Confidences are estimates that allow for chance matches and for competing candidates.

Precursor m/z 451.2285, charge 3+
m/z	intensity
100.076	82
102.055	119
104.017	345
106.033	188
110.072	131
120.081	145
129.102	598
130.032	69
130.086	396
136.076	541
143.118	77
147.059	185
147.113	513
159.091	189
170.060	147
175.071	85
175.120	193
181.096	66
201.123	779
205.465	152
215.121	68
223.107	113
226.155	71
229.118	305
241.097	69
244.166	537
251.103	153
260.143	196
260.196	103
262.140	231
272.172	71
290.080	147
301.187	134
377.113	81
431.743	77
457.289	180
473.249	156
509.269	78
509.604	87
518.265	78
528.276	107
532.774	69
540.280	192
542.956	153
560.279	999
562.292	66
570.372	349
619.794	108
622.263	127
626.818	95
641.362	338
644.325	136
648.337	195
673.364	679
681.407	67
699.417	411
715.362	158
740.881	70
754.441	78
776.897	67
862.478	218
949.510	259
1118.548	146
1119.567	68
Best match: LC[Propionamide]DSYEIRPGK, 98%
Chemical formula: C58H94N16O19S
Bond coverage: 9 of 10
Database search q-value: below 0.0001
Stretches of unproven order: P9-G10
Annotated peaks:
imm E 102.055
y1-H2O 129.102
y1-NH3 130.086
imm Y 136.076
y1 147.113
a2 260.143
y3 301.187
internal-C[Propionamide]DS 377.113
y7^2 431.743
y4 457.289
y9^2 532.774
y5 570.372
y10^2 619.794
y6-H2O 681.407
y6 699.417
y7 862.478
y8 949.510

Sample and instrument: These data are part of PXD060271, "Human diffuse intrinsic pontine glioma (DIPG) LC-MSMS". The sample derives from Homo sapiens. enzyme=trypsin. Tandem mass spectra were obtained on Q Exactive HF by means of HCD fragmentation.